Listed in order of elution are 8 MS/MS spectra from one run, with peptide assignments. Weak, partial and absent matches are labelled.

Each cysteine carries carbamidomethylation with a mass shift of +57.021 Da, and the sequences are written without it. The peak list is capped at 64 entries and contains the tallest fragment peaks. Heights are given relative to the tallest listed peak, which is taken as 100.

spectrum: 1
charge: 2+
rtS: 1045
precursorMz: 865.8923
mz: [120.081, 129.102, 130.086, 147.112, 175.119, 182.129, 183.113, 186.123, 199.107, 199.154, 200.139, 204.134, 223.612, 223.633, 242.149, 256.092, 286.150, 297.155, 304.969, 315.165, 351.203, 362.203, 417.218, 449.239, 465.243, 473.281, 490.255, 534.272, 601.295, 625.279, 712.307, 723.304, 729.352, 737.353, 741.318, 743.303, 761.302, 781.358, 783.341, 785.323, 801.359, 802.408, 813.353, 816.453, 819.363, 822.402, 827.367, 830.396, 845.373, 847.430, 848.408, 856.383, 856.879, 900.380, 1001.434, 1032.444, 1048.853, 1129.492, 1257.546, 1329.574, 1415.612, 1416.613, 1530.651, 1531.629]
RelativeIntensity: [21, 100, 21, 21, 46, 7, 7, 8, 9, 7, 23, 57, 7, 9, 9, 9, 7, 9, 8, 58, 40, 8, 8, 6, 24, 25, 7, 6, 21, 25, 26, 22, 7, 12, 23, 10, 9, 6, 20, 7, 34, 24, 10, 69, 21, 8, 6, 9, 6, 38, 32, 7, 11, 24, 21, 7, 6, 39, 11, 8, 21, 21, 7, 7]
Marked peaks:
immonium F: 120.081
y1-H2O: 129.102
y1-NH3: 130.086
y1: 147.112
b2-H2O: 182.129
b2-NH3: 183.113
y2-H2O: 186.123
b2: 200.139
y2: 204.134
b3-H2O: 297.155
b3: 315.165
y3: 351.203
y4: 465.243
b6: 601.295
y5: 625.279
y6: 712.307
b8: 729.352
b16-H2O++: 783.341
y16++: 801.359
a9: 802.408
y7: 813.353
b9: 830.396
prec-H2O++: 856.383
prec-NH3++: 856.879
y8: 900.380
y9: 1001.434
y11: 1129.492
y12: 1257.546
y14: 1415.612
y14 13C: 1416.613
y15: 1530.651
Hits:
  KAN(deam)SAQGATSTSCNFGK with an M+1 precursor - 0.85
Calculated monoisotopic mass: 1728.7737 Da
Intensity explained: 61%
Residues the ladder does not order: S4-A5, G7-A8

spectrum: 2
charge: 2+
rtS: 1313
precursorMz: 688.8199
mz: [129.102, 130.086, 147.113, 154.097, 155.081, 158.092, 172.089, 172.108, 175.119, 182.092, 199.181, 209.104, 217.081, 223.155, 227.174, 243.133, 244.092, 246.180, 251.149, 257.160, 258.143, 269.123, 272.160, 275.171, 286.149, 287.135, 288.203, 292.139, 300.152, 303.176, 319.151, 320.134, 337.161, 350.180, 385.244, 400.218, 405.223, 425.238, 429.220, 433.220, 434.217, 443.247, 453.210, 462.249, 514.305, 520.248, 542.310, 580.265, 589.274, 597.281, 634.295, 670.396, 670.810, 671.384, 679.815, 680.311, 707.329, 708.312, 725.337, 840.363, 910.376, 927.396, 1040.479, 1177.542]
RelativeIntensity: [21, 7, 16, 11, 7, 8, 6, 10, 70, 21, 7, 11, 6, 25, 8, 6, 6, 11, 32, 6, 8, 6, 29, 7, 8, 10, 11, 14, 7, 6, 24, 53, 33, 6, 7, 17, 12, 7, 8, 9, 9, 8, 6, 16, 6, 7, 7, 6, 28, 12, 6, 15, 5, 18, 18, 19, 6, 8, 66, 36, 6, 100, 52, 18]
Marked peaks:
y1-NH3: 158.092
a2: 172.108
y1: 175.119
b2-H2O: 182.092
int. AH: 209.104
int. HL-CO: 223.155
int. N(deam)Q: 244.092
int. HL: 251.149
y2-NH3: 286.149
y2: 303.176
b3-H2O: 319.151
b3-NH3: 320.134
b3: 337.161
b4-NH3: 433.220
y3: 434.217
int. HLSN(deam): 453.210
b5-NH3: 520.248
y9++: 589.274
y4: 597.281
b6-H2O: 634.295
prec-H2O++: 679.815
prec-NH3++: 680.311
y5-NH3: 708.312
y5: 725.337
y6: 840.363
y7-NH3: 910.376
y7: 927.396
y8: 1040.479
y9: 1177.542
Hits:
  QAHLSN(deam)QYMQR - 0.99
Calculated monoisotopic mass: 1375.6303 Da
Intensity explained: 67%
Residues the ladder does not order: Q1-A2

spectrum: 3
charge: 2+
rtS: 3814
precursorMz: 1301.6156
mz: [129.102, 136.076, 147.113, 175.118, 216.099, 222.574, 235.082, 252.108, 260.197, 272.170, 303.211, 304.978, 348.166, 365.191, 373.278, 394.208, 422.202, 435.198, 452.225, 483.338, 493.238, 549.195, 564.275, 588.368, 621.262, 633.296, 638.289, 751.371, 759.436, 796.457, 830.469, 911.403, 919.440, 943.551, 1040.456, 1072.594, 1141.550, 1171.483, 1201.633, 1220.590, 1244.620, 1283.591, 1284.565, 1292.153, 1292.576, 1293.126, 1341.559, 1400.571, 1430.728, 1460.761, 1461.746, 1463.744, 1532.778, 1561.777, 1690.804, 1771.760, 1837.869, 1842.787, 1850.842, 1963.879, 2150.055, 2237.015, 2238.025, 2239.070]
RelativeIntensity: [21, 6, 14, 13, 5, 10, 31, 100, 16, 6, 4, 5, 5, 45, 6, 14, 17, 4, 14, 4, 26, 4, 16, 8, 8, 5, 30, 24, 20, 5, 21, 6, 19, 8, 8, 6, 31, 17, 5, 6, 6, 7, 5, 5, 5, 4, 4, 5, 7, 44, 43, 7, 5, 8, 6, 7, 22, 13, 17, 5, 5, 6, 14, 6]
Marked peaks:
y1-H2O: 129.102
y1: 147.113
int. SQ: 216.099
b2-NH3: 235.082
b2: 252.108
y2: 260.197
b3-NH3: 348.166
b3: 365.191
y3: 373.278
b4-NH3: 435.198
b4: 452.225
y5: 588.368
b6-NH3: 621.262
b6: 638.289
b7: 751.371
y7: 759.436
y8: 830.469
b8: 911.403
y9: 943.551
b9: 1040.456
y10: 1072.594
b10: 1171.483
y11: 1201.633
prec-NH3++: 1292.576
b12: 1400.571
y13: 1430.728
y14: 1561.777
y15: 1690.804
b15: 1771.760
b16: 1842.787
y16: 1850.842
y20: 2237.015
y20 13C: 2238.025
Hits:
  NHLSGEICEMQTEELAGNSQILK with an M+1 precursor - 0.99
Calculated monoisotopic mass: 2600.2211 Da
Intensity explained: 58%
Residues the ladder does not order: N1-H2, G5-E6, Q11-T12, G17-N18, S19-Q20

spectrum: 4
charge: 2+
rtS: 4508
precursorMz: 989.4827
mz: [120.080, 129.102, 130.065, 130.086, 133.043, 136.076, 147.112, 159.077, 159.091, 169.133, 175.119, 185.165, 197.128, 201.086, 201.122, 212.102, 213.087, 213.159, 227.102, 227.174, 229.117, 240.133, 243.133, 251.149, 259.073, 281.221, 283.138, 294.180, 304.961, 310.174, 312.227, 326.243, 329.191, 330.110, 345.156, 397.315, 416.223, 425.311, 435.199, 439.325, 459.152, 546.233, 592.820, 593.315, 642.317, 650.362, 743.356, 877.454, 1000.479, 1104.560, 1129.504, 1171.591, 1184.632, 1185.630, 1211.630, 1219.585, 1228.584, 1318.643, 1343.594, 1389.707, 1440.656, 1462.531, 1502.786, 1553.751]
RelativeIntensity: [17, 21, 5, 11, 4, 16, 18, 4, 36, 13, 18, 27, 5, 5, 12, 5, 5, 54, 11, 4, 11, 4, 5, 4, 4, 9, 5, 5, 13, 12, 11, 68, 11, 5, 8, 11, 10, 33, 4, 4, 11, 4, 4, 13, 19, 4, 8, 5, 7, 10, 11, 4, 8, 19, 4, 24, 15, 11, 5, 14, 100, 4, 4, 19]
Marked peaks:
y1: 175.119
b2-CH4SO: 212.102
b2-NH3: 259.073
b3-CH4SO: 283.138
b3-NH3: 330.110
y3: 435.199
b4-NH3: 459.152
y10: 1104.560
y11: 1219.585
y12: 1318.643
y13: 1389.707
y14: 1502.786
Hits:
  QM(ox)AEIAVN(deam)AVLTVADMER - 0.60

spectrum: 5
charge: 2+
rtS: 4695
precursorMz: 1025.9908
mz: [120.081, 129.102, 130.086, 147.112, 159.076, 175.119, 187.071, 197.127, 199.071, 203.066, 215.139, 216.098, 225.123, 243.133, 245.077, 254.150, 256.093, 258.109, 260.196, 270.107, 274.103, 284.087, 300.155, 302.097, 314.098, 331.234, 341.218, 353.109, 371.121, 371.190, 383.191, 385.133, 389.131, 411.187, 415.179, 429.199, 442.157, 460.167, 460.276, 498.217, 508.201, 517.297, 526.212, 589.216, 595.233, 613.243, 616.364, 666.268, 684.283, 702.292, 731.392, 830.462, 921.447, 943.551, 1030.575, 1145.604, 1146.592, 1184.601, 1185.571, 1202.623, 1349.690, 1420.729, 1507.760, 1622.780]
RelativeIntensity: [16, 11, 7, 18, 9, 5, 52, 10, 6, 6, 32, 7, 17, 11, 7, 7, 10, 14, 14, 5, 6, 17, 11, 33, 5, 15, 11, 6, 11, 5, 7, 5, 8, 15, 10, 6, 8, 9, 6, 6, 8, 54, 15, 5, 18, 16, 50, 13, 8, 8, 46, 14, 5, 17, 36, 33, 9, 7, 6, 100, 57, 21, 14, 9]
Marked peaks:
immonium F: 120.081
y1-H2O: 129.102
y1-NH3: 130.086
y1: 147.112
int. SA: 159.076
int. GE: 187.071
int. DS: 203.066
a2: 215.139
b2-H2O: 225.123
b2: 243.133
int. ED: 245.077
int. DSA-H2O: 256.093
int. GEA: 258.109
y2: 260.196
int. DSA: 274.103
int. GED-H2O: 284.087
b3: 300.155
int. GED: 302.097
y3: 331.234
int. VDVG: 371.190
int. GEDS: 389.131
b4-H2O: 411.187
int. LGED: 415.179
b4: 429.199
y4: 460.276
y5: 517.297
b5-H2O: 526.212
b6-H2O: 613.243
y6: 616.364
b7-H2O: 684.283
b7: 702.292
y7: 731.392
y8: 830.462
y9: 943.551
y10: 1030.575
y11: 1145.604
y12: 1202.623
y13: 1349.690
y14: 1420.729
y15: 1507.760
y16: 1622.780
Hits:
  ELGEDSAFGN(deam)SLVDVGEALK - 0.99
Calculated monoisotopic mass: 2049.9742 Da
Intensity explained: 83%
Residues the ladder does not order: E1-L2

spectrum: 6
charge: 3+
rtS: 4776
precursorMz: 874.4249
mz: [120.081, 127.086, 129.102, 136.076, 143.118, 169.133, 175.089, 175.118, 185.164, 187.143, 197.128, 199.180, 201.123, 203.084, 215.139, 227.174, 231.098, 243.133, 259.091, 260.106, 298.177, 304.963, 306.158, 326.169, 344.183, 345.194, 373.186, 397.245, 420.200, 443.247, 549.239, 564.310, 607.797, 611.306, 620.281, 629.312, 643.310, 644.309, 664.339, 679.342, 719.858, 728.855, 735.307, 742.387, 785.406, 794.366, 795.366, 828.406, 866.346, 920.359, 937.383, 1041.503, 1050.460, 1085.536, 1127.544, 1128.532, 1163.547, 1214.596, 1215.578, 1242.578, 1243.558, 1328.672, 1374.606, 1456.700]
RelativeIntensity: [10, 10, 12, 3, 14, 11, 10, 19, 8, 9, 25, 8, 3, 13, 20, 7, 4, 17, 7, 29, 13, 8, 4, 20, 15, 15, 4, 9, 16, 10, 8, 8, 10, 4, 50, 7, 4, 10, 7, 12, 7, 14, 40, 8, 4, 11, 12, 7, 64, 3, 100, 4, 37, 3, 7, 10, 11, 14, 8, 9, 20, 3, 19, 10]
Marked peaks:
int. AM-CO: 175.089
y1: 175.118
a2: 187.143
b2-H2O: 197.128
int. LI-CO: 199.180
int. AM: 203.084
b2: 215.139
int. LI: 227.174
int. TE: 231.098
int. EL: 243.133
int. EE: 259.091
y2: 306.158
b3-H2O: 326.169
b3: 344.183
y3: 420.200
b4: 443.247
y4: 549.239
b10++: 607.797
y5: 620.281
b11++: 664.339
b12-H2O++: 719.858
b12++: 728.855
y6: 735.307
b13++: 785.406
b7: 828.406
y7: 866.346
y8-NH3: 920.359
y8: 937.383
y9: 1050.460
b9: 1085.536
y10: 1163.547
b10: 1214.596
b12: 1456.700
Hits:
  LTEVQQEKEELELIAMDAENMR with an M+2 precursor - 0.99
Calculated monoisotopic mass: 2618.2568 Da
Intensity explained: 66%
Residues the ladder does not order: L1-T2, Q5-E7, K8-E9

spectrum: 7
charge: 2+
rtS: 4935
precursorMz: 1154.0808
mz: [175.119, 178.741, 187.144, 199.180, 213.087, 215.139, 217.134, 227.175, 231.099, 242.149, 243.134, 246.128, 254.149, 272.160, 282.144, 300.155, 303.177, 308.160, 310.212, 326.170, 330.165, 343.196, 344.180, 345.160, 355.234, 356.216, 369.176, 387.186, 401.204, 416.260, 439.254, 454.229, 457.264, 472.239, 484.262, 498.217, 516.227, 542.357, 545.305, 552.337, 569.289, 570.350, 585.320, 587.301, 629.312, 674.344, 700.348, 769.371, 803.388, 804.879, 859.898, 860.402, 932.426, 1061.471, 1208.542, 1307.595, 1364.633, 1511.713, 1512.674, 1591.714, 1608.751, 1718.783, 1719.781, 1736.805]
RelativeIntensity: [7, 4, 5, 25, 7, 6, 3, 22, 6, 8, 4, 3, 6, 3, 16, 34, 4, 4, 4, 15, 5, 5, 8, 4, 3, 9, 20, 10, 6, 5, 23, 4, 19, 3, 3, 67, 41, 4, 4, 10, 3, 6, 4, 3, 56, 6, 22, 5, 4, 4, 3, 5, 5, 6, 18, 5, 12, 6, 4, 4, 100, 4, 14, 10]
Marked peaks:
y1: 175.119
int. TL-CO: 187.144
a2: 199.180
int. ET-H2O: 213.087
int. TL: 215.139
b2: 227.175
int. ET: 231.099
int. LQ: 242.149
int. IE: 243.134
y2: 303.177
int. IET-H2O: 326.170
int. TLQ: 343.196
int. IET: 344.180
b3: 356.216
y3: 416.260
b4-H2O: 439.254
b4: 457.264
int. ETLQ: 472.239
a5: 542.357
y4: 545.305
b5-H2O: 552.337
b5: 570.350
y5: 674.344
y6: 803.388
y13++: 804.879
y14-H2O++: 859.898
y14-NH3++: 860.402
y7: 932.426
y8: 1061.471
y9: 1208.542
y11: 1364.633
y12: 1511.713
y13-NH3: 1591.714
y13: 1608.751
y14-H2O: 1718.783
y14-NH3: 1719.781
y14: 1736.805
Hits:
  LIETLQPFGVFEEEEELQR with an M+1 precursor - 0.99
Calculated monoisotopic mass: 2305.1478 Da
Intensity explained: 54%
Residues the ladder does not order: G9-V10

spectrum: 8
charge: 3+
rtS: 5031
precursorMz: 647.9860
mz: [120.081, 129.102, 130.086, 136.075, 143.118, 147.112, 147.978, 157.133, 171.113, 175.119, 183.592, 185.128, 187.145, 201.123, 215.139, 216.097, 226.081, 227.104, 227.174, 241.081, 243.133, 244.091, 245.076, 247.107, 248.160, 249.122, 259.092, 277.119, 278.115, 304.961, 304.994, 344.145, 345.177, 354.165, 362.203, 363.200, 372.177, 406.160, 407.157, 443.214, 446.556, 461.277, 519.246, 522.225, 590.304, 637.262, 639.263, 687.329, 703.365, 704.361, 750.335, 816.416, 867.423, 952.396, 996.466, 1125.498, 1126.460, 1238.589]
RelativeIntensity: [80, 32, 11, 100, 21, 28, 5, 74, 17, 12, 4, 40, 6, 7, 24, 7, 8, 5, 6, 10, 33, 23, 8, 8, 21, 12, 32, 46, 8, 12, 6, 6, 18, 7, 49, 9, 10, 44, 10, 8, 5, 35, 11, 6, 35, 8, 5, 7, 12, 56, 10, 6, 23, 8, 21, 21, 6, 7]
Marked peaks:
immonium F: 120.081
y1-H2O: 129.102
y1-NH3: 130.086
immonium Y: 136.075
y1: 147.112
a2: 157.133
b2: 185.128
int. EI-CO: 215.139
int. NT: 216.097
int. NE-H2O: 226.081
int. IL: 227.174
int. EE-H2O: 241.081
int. EI: 243.133
int. NE: 244.091
y2: 248.160
int. FE-CO: 249.122
int. EE: 259.092
int. FE: 277.119
int. YN: 278.115
y3-NH3: 345.177
int. EEI-H2O: 354.165
y3: 362.203
int. EEI: 372.177
int. FEE: 406.160
int. EYN: 407.157
y4: 461.277
int. LFEE: 519.246
y5: 590.304
y6-NH3: 687.329
b6: 703.365
y6: 704.361
y7: 867.423
y8: 996.466
y9: 1125.498
y10: 1238.589
Hits:
  ALFEEILEEYNEVNTK with an M+1 precursor - 0.99
Calculated monoisotopic mass: 1939.9415 Da
Intensity explained: 84%
Residues the ladder does not order: A1-L2, F3-I6

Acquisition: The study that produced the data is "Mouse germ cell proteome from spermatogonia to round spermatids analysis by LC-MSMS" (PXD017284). Species sampled: Mus musculus. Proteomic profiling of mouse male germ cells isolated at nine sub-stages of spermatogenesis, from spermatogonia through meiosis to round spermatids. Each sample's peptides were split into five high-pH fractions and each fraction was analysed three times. Sample conditions: material: male germ cells; time: round spermatids; fraction: fraction 1. The digest was prepared with trypsin. The instrument was Q Exactive HF, and the fragmentation method was HCD.